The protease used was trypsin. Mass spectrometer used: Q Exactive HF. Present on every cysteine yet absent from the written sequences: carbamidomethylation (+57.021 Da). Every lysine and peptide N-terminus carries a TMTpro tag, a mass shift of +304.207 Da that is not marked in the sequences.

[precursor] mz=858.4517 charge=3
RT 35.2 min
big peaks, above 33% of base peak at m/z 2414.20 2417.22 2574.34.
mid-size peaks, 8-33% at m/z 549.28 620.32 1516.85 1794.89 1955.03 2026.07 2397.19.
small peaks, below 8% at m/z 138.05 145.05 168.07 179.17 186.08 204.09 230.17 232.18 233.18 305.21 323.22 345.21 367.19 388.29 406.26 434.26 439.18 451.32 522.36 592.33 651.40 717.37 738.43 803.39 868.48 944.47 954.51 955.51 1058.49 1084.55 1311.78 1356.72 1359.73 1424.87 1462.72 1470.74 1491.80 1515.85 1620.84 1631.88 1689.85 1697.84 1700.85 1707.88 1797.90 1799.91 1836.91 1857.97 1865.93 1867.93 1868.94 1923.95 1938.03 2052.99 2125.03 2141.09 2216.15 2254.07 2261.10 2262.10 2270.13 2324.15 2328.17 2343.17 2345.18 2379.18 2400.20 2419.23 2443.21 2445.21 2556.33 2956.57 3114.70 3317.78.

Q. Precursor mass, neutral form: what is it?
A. A neutral mass of 2572.333 Da follows from (m/z − 1.00728) × 3.

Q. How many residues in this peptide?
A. Number of residues: 15.

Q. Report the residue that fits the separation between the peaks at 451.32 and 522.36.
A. The two peaks differ by 71.04; this matches alanine (A), residue mass 71.04.

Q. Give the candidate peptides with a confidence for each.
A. EDAPPEDKESESEAK
Confidence in the match: 0.99

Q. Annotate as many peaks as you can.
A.
| m/z | ion |
|---|---|
| 549.28 | b2 |
| 620.32 | b3 |
| 1058.49 | b7 |
| 451.32 | y1 |
| 522.36 | y2 |
| 738.43 | y4 |
| 434.26 | b1 |
| 305.21 | intact tag |
| 717.37 | b4 |
| 954.51 | y6 |
| 651.40 | y3 |
| 1689.85 | b10-NH3 |
| 592.33 | a3 |
| 1515.85 | y8 |
| 406.26 | a1 |

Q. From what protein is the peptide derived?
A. Phosphatidate cytidylyltransferase 2 (Cds2, Q91XU8), residues 11 to 25.